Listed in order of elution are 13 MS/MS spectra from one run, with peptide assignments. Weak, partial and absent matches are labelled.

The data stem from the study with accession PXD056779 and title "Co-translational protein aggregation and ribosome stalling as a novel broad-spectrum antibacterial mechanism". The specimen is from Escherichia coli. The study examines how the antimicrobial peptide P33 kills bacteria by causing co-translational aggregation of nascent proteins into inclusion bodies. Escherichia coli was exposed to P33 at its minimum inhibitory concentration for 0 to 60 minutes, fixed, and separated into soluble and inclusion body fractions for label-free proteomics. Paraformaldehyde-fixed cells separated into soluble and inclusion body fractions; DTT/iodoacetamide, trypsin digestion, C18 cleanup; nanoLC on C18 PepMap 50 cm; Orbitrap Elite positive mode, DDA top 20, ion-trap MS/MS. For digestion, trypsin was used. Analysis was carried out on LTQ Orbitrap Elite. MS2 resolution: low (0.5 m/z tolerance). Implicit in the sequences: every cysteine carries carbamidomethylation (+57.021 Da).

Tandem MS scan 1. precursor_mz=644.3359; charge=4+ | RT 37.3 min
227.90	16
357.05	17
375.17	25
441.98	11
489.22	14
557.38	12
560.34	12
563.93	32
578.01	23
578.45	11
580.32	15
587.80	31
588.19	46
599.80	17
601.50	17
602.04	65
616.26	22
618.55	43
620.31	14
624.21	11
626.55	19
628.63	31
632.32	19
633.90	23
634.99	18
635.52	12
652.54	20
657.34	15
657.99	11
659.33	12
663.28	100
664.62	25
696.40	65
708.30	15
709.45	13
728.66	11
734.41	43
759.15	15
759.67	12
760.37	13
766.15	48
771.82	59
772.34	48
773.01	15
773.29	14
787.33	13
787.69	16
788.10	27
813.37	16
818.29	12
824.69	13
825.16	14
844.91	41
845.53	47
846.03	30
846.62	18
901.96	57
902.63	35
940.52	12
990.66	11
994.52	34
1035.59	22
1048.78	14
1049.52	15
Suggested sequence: NM[Oxidation]INVALNN[Deamidated]GTLQHPVKGVHTGSR (confidence 90%)
Theoretical neutral mass: 2573.3133 Da
Precursor mass error: +0.5 ppm
Observed mass: 2573.314 Da
Fragment ions: {"b3-18 or y7^2": 357.05, "b3": 375.17, "b4": 489.22, "y5": 557.38, "y16^3": 563.93, "y11^2": 587.80, "b5": 588.19, "b6": 659.33, "y19^3": 663.28, "y13^2": 708.30, "y21^3": 734.41, "y14^2": 759.15, "y22^3 or b22^3": 771.82, "b7": 772.34, "y15^2": 787.69, "b15^2": 818.29, "y16^2": 844.91, "y17^2": 901.96, "y9": 940.52, "y19^2": 994.52}

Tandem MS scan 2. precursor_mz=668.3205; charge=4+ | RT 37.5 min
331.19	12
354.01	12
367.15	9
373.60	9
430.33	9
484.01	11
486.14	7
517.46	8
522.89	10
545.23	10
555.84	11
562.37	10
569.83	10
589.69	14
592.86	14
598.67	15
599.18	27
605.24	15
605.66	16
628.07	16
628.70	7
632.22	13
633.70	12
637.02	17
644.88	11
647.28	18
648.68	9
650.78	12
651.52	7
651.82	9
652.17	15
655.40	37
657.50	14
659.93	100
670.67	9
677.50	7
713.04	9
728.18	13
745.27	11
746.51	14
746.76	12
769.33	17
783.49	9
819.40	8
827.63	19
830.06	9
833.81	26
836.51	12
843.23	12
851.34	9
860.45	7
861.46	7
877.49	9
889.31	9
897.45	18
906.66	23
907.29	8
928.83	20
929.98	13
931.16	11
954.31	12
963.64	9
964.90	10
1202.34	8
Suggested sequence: EGHKGSM[Oxidation]ASVAFHLNTQLNN[Deamidated]GESPK (confidence 80%); alternatively another sequence or form (confidence 20%)
Observed mass: 2669.253 Da
Fragment ions: {"y3": 331.19, "y8^2": 430.33, "y5": 517.46, "y6": 632.22, "y7": 746.51, "b17^2": 906.66, "y17^2": 928.83}

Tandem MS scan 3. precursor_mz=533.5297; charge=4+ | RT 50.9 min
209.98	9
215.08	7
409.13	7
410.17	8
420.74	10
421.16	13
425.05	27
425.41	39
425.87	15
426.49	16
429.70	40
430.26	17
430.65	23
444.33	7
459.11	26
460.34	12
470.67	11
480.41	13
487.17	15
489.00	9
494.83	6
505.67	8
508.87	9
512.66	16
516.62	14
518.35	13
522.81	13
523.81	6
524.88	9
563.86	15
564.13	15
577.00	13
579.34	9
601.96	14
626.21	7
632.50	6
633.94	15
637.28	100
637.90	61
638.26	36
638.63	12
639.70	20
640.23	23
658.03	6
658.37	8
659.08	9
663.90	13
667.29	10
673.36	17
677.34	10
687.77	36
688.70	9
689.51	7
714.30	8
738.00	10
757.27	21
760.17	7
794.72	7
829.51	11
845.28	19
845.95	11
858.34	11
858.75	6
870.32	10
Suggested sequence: ITNITDVTPIPHN[Deamidated]GCRPPK (confidence 95%)
Theoretical neutral mass: 2130.0892 Da
Precursor mass error: +0.2 ppm
Observed mass: 2130.090 Da
Fragment ions: {"b2": 215.08, "y11^3": 425.41, "b8^2": 429.70, "y12^3": 459.11, "y11^2": 637.28, "b6": 658.37, "y12^2": 687.77, "y6": 714.30, "b7": 757.27, "y7": 829.51, "y15^2": 845.28, "b8": 858.34}

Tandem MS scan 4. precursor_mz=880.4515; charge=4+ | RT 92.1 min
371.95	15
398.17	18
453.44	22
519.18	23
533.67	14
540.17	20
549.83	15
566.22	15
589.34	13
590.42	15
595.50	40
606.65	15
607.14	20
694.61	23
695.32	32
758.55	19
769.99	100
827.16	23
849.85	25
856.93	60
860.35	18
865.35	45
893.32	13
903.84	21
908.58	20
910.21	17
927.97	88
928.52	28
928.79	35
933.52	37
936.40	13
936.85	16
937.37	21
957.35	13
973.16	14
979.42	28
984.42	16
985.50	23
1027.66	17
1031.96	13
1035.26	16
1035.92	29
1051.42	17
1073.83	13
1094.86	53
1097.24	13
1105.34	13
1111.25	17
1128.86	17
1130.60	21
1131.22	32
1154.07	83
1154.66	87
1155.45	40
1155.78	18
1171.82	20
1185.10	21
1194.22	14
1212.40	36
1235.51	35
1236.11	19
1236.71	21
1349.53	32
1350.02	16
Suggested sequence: unassigned
Observed mass: 3517.777 Da

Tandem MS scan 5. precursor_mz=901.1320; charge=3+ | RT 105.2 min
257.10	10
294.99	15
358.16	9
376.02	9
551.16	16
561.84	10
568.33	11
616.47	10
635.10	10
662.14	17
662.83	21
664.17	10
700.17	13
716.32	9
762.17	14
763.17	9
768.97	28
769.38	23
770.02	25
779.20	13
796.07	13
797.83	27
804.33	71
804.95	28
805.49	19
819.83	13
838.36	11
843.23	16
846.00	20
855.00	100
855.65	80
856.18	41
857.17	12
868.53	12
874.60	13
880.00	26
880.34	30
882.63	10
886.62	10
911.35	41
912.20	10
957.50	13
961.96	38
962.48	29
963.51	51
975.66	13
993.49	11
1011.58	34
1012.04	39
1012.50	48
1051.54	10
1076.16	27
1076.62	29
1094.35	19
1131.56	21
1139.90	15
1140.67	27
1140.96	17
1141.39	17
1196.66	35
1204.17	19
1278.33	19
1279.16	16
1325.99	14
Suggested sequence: M[Oxidation]FQQEVTITAPN[Deamidated]GLHTRPAAQFVK (confidence 95%)
Theoretical neutral mass: 2700.3694 Da
Precursor mass error: +1.8 ppm
Observed mass: 2700.374 Da
Fragment ions: {"b2": 294.99, "b4": 551.16, "y12^2": 662.83, "y14^2": 768.97, "b6": 779.20, "y15^2": 804.33, "b15^2": 843.23, "y16^2": 855.00, "b7": 880.34, "y17^2": 911.35, "y18^2": 961.96, "b8": 993.49, "y19^2": 1012.04, "y20^2": 1076.16, "b9": 1094.35, "y22^2": 1204.17, "b23^2": 1278.33}

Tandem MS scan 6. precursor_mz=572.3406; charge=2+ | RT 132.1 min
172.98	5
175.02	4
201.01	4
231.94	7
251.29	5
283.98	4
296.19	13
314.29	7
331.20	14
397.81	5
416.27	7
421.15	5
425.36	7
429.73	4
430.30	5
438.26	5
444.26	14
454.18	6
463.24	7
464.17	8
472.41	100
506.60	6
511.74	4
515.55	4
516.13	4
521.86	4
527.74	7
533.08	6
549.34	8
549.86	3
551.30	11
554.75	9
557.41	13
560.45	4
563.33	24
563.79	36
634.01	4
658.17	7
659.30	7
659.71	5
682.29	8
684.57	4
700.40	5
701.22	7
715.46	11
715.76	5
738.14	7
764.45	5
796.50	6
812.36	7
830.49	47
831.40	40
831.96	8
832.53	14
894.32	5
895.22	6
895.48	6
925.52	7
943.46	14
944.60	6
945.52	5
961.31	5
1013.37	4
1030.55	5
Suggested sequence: LSLN[Deamidated]GTIIVGR (confidence 80%); alternatively another sequence or form (confidence 20%)
Observed mass: 1142.667 Da
Fragment ions: {"y1": 175.02, "b3-18": 296.19, "b3": 314.29, "y3": 331.20, "y4": 444.26, "y9^2": 472.41, "y5": 557.41, "precursor-18^2": 563.33, "b7-18": 682.29, "b7": 700.40, "y7": 715.46, "b8-17": 796.50, "y8": 830.49, "b9-17": 895.48, "y9-18": 925.52, "y9": 943.46, "y9+i": 944.60, "y10": 1030.55}

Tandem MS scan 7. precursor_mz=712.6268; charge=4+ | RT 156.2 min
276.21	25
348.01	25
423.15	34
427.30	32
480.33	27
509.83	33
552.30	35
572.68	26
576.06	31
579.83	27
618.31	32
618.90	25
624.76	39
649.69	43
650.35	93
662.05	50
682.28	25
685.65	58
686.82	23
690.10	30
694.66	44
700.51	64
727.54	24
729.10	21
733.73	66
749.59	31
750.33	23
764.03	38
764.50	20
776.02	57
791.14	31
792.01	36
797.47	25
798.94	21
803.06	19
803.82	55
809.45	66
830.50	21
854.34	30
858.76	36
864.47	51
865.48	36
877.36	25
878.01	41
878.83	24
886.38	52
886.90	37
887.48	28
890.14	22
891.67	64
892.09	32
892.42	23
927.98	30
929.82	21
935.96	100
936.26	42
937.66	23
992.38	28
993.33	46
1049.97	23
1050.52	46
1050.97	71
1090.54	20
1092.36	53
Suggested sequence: ASDVKDSSLRVPN[Deamidated]GVSGTVIDVQVFTR (confidence 85%); alternatively another sequence or form (confidence 15%)
Theoretical neutral mass: 2846.4774 Da
Precursor mass error: +0.2 ppm
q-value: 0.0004
Observed mass: 2846.478 Da
Fragment ions: {"y2": 276.21, "y3": 423.15, "b15^3": 509.83, "b11^2": 579.83, "y5": 650.35, "b22^3": 733.73, "y6": 749.59, "b15^2": 764.03, "y7": 864.47, "y7+i": 865.48, "b18^2": 886.90, "b26^3": 892.09, "b19^2": 935.96, "b20^2": 992.38, "b21^2": 1050.52, "b22-18^2": 1090.54}

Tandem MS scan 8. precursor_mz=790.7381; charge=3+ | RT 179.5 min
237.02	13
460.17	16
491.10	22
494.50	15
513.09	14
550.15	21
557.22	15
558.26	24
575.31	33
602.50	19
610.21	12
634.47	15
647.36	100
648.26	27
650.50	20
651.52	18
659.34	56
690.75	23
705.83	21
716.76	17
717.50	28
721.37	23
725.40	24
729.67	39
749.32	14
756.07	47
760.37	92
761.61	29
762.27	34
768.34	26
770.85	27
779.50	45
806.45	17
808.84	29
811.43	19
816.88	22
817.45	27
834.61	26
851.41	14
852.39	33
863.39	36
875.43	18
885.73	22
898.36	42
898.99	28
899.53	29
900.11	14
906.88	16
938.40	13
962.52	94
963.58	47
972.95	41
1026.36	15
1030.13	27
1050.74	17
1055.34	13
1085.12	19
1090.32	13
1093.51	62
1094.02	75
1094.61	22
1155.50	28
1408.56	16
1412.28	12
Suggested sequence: AIENFYISN[Deamidated]NKISDIPEFVR (confidence 80%); alternatively AIENFYISNN[Deamidated]KISDIPEFVR (confidence 15%)
The site of the modification is ambiguous.
Observed mass: 2369.192 Da
Fragment ions, assuming the first: {"y4": 550.15, "b5-18": 557.22, "b5-17": 558.26, "b5": 575.31, "y10^2": 602.50, "y5": 647.36, "y11-18^2": 650.50, "y11^2": 659.34, "y12^2": 716.76, "b6-17": 721.37, "y18^3": 729.67, "y6 or y13^2": 760.37, "y14^2": 816.88, "b7": 851.41, "y7": 875.43, "y15^2": 898.36, "b8": 938.40, "y8": 962.52, "y8+i": 963.58, "y18^2": 1094.02, "b12": 1408.56}

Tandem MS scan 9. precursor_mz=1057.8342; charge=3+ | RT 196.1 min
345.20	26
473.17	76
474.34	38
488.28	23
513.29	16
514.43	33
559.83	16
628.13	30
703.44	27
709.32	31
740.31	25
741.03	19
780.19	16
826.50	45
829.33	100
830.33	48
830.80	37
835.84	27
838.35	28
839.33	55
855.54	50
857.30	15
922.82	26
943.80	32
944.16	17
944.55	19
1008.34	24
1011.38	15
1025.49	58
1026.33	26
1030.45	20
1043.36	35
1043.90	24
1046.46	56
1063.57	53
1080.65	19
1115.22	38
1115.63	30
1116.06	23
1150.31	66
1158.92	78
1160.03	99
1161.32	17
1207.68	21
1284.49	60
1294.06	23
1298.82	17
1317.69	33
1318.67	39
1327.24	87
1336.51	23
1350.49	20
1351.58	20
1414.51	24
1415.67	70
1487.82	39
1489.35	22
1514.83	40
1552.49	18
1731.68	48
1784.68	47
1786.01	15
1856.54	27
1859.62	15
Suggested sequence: NDGLIDNLPQGCCVEVACLVDAN[Deamidated]GIQPTK (confidence 85%); alternatively another sequence or form (confidence 15%)
Theoretical neutral mass: 3170.4682 Da
Precursor mass error: +3.9 ppm
Observed mass: 3170.481 Da
Fragment ions: {"y3": 345.20, "y4": 473.17, "b6": 628.13, "y7-18": 740.31, "y8": 829.33, "y8+i": 830.33, "b8-17": 838.35, "y9": 944.55, "b18^2": 1008.34, "y10": 1043.36, "y19^2": 1046.46, "y21^2": 1158.92, "b22^2": 1207.68, "b24-18^2": 1284.49, "b24^2": 1294.06, "b25^2": 1350.49, "b26^2": 1414.51, "b16": 1784.68}

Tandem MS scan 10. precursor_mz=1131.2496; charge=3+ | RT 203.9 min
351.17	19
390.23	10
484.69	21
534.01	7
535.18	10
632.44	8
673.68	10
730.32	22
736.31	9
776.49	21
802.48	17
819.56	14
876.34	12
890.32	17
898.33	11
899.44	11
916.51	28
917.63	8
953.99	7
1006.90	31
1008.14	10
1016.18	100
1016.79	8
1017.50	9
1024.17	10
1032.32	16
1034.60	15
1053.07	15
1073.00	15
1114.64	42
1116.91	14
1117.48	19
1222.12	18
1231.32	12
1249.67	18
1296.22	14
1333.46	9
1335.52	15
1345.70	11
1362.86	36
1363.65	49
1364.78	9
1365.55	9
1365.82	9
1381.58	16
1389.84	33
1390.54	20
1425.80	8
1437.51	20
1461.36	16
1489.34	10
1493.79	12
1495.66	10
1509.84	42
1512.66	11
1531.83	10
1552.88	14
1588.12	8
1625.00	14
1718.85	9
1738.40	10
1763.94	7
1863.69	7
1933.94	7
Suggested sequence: VFQVAKENNFALPAVNCVGTDSIN[Deamidated]AVLETAAK (confidence 30%); alternatively VFQVAKEN[Deamidated]NFALPAVNCVGTDSINAVLETAAK (confidence 25%); alternatively VFQVAKENN[Deamidated]FALPAVNCVGTDSINAVLETAAK (confidence 15%); alternatively VFQVAKENNFALPAVN[Deamidated]CVGTDSINAVLETAAK (confidence 10%); alternatively another sequence or form (confidence 20%)
The site of the modification is ambiguous.
Observed mass: 3390.727 Da
Fragment ions, assuming the first: {"y4": 390.23, "y6": 632.44, "y8 or b7": 802.48, "b8-17 or y9-18": 899.44, "b8": 916.51, "y29^3": 1006.90, "y20^2": 1016.18, "y21^2": 1073.00, "y11": 1117.48, "b27^2": 1437.51, "b30^2": 1588.12, "y17": 1763.94, "y19": 1933.94}

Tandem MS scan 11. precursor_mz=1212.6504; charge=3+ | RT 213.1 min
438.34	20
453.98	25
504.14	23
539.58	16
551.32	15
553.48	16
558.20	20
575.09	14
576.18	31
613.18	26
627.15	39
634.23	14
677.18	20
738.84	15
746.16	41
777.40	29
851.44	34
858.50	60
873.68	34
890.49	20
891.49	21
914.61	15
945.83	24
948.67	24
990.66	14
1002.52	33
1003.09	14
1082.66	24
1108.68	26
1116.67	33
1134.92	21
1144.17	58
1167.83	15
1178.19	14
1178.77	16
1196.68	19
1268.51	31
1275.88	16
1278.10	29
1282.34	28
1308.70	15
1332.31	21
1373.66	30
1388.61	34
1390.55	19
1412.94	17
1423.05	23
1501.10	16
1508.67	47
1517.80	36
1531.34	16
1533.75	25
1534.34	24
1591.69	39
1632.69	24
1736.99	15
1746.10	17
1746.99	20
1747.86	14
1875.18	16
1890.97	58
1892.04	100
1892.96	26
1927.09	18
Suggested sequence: ITLQN[Deamidated]GKLNVPENPIIPYIEGDGIGVDVTPAM[Oxidation]LK (confidence 50%); alternatively ITLQNGKLN[Deamidated]VPENPIIPYIEGDGIGVDVTPAM[Oxidation]LK (confidence 25%); alternatively ITLQ[Deamidated]NGKLNVPENPIIPYIEGDGIGVDVTPAM[Oxidation]LK (confidence 5%); alternatively ITLQNGKLNVPEN[Deamidated]PIIPYIEGDGIGVDVTPAM[Oxidation]LK (confidence 5%); alternatively another sequence or form (confidence 15%)
The site of the modification is ambiguous.
Observed mass: 3634.929 Da
Fragment ions, assuming the first: {"b4-18": 438.34, "y5": 575.09, "b8-18": 851.44, "b16^2": 873.68, "y8": 890.49, "y18^2": 945.83, "y19^2": 1002.52, "b10": 1082.66, "b21-18^2": 1144.17, "y24^2": 1278.10, "b12": 1308.70, "b26^2": 1373.66, "y14": 1388.61, "y15": 1517.80, "b29^2": 1531.34, "y29^2": 1533.75, "b16": 1746.10, "b16+i": 1746.99, "y18": 1890.97}

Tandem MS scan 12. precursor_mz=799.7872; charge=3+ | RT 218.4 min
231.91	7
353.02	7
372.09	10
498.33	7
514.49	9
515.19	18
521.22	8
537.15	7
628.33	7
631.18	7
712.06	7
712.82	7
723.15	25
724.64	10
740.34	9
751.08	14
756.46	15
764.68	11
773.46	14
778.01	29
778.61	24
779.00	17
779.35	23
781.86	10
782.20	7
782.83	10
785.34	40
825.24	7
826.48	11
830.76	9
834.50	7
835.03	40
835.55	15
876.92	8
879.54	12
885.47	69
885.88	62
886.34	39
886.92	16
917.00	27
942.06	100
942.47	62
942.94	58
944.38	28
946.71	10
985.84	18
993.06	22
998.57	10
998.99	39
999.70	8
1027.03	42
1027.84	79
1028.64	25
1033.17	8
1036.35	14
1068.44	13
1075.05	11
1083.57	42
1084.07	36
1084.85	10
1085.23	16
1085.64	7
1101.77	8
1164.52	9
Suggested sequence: ACIGIITNPVN[Deamidated]TTVAIAAEVLKK (confidence 75%); alternatively another sequence or form (confidence 25%)
Observed mass: 2396.340 Da
Fragment ions: {"b2": 231.91, "b5": 515.19, "y7-18": 740.34, "y15^2": 778.01, "b8-18": 825.24, "y16^2": 835.03, "y17^2": 885.47, "y18^2": 942.06, "y9": 942.47, "y19^2": 998.99, "y20^2": 1027.03, "y21^2": 1083.57}

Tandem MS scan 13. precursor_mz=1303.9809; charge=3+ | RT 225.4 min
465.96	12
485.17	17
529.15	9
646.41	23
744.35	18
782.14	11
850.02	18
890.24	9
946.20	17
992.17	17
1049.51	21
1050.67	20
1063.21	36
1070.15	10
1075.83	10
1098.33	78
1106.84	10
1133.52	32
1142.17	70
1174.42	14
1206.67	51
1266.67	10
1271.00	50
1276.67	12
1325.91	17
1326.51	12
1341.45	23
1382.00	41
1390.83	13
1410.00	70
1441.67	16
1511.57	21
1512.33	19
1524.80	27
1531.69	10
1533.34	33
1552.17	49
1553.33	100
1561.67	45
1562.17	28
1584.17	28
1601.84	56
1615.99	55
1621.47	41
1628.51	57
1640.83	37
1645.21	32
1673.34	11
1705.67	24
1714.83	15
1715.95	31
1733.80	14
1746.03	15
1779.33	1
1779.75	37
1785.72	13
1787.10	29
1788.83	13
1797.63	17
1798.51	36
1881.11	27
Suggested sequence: YVGLN[Deamidated]GAIVGM[Oxidation]TTFGESAPAELLFEEFGFTVDNVVAK (confidence 85%); alternatively another sequence or form (confidence 15%)
Theoretical neutral mass: 3908.9070 Da
Precursor mass error: +3.5 ppm
Observed mass: 3908.921 Da
Fragment ions: {"y7": 744.35, "y10": 1049.51, "y19^2": 1063.21, "b22^2 or y20^2": 1098.33, "y21^2": 1142.17, "y22^2": 1206.67, "a13": 1266.67, "b13-18": 1276.67, "y12": 1325.91, "y26^2": 1410.00, "b14": 1441.67, "y28^2": 1511.57, "b29^2": 1533.34, "y29^2": 1561.67, "b30^2": 1584.17, "y14": 1601.84, "y15 or b17": 1714.83, "b18": 1785.72, "y34-18^2": 1787.10, "b34^2": 1797.63}